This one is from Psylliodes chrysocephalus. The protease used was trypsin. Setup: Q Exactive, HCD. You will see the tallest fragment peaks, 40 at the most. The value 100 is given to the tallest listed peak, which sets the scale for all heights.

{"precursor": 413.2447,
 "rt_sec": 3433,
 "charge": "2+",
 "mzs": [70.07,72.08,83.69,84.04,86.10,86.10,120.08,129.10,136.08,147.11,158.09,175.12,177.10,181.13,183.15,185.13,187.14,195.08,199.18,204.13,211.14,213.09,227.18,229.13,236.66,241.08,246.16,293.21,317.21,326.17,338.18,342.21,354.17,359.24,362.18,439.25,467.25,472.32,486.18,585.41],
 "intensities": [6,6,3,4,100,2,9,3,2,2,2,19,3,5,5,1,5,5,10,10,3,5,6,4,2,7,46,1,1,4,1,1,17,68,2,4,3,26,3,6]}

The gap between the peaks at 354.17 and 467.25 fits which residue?
They sit 113.08 apart, and that matches leucine or isoleucine (L/I) (residue mass 113.08).

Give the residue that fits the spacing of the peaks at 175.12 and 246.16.
That is a gap of 71.04, so it matches alanine (A) (residue mass 71.04).

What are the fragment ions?
y1 175.12, y2 246.16, y3 359.24, y4 472.32, y4(2+) 236.66, y5 585.41, y5(2+) 293.21, b2 241.08, b3 354.17, b4 467.25, y1-17 158.09, y2-17 229.13, y3-17 342.21, a1 84.04, a2 213.09, a3 326.17, a4 439.25, internal LA 185.13, internal LL-28 199.18, internal LL 227.18, L/I immonium 86.10

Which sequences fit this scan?
[Gln->pyro-Glu]-QELLLAR
Certainty: 99%

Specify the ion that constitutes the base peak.
m/z 86.10, ion L/I immonium, the immonium ion of leucine or isoleucine.

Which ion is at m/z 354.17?
Identity of m/z 354.17: b3 - the first 3 residues (QEL), charge 1+.